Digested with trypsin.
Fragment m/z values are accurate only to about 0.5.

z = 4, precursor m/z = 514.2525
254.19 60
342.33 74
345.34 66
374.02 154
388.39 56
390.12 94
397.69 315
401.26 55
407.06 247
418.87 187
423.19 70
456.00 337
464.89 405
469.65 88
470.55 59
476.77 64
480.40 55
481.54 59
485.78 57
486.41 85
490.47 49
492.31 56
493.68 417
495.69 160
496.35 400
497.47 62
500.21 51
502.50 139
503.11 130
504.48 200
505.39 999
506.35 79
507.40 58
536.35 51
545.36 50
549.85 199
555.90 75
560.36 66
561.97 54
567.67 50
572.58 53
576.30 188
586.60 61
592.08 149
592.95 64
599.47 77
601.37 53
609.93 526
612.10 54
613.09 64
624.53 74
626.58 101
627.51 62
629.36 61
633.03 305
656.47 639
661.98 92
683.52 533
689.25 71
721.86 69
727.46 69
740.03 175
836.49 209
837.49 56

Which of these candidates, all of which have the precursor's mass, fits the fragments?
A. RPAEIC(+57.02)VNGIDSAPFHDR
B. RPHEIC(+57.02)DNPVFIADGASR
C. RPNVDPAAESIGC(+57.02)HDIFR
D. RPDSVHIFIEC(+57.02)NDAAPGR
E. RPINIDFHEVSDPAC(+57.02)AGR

Pick B, RPHEIC(+57.02)DNPVFIADGASR. b and y ions with a match: 11 for A, 20 for B, 6 for C, 11 for D and 10 for E.

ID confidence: 99%
Ion assignments: 254.19 b2+, 374.02 b9+++ or b3-NH3+, 390.12 y4+, 407.06 b10+++, 418.87 y8++, 456.00 b11+++, 493.68 b12+++, 505.39 y5+, 506.35 y5+ iso1, 560.36 b9++, 576.30 y6+, 609.93 b10++, 683.52 b11++, 689.25 y7+, 740.03 b12++, 836.49 y8+, 837.49 y8+ iso1